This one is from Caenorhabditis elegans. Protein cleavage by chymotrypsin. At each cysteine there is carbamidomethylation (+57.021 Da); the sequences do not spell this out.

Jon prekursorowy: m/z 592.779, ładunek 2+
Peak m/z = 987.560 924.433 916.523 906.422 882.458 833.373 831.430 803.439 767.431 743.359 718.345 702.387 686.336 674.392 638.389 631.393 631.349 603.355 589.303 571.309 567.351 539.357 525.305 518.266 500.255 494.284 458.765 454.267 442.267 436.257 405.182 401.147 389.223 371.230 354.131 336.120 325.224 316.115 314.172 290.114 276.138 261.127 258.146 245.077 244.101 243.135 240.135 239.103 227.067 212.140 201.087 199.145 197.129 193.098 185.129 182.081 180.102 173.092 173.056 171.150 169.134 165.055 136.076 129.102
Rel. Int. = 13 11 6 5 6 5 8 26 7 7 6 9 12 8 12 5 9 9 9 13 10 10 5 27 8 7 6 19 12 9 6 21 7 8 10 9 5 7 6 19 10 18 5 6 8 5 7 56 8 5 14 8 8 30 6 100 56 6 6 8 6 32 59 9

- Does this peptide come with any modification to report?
  Yes. Modification list: oxidation on M2.

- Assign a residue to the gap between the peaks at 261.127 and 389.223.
  The match is lysine (K): gap 128.096, residue mass 128.095.

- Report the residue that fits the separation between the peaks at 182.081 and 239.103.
  A difference of 57.022 is observed; it matches glycine (G), residue mass 57.021.

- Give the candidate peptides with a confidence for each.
  LM[Oxidation]KELAEDGY (0.99)

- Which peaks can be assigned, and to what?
  136.076: imm. Y, 182.081: y1, 197.129: b2-CH4SO, 239.103: y2, 261.127: b2, 314.172: internal-ELA, 316.115: internal-AED, 325.224: b3-CH4SO, 336.120: y3-H2O, 354.131: y3, 371.230: internal-KEL, 389.223: b3, 405.182: internal-M[Oxidation]KE, 442.267: internal-KELA, 454.267: b4-CH4SO, 500.255: b4-H2O, 518.266: b4, 567.351: b5-CH4SO, 603.355: a5, 631.349: b5, 638.389: b6-CH4SO, 674.392: a6, 702.387: b6, 767.431: b7-CH4SO, 803.439: a7, 831.430: b7, 882.458: b8-CH4SO, 906.422: y8-H2O, 924.433: y8

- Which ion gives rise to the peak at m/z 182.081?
  The peak at m/z 182.081 is assigned to y1, which represents the last residue (Y), charge 1+.

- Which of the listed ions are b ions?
  b2, b3, b4, b5, b6 and b7.